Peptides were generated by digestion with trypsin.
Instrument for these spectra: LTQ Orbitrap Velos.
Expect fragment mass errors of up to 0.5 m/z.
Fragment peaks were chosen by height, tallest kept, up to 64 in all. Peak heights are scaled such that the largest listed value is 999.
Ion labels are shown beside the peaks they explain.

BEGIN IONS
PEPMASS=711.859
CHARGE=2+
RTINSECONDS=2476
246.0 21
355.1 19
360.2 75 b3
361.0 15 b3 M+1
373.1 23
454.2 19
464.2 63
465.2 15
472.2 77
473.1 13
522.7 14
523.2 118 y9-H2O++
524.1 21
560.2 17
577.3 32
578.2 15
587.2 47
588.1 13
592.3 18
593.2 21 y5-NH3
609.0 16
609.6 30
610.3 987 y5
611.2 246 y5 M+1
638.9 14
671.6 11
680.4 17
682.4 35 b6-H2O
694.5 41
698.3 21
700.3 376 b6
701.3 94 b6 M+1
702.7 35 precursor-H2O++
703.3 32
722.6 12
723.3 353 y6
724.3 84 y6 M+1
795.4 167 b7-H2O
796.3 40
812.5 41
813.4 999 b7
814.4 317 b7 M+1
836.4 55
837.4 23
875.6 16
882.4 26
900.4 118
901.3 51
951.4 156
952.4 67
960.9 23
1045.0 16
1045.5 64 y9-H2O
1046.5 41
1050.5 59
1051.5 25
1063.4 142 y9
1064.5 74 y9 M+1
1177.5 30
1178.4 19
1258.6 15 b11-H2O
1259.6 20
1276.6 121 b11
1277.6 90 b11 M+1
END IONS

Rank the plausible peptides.
TEEDPKLFQSTK - highly likely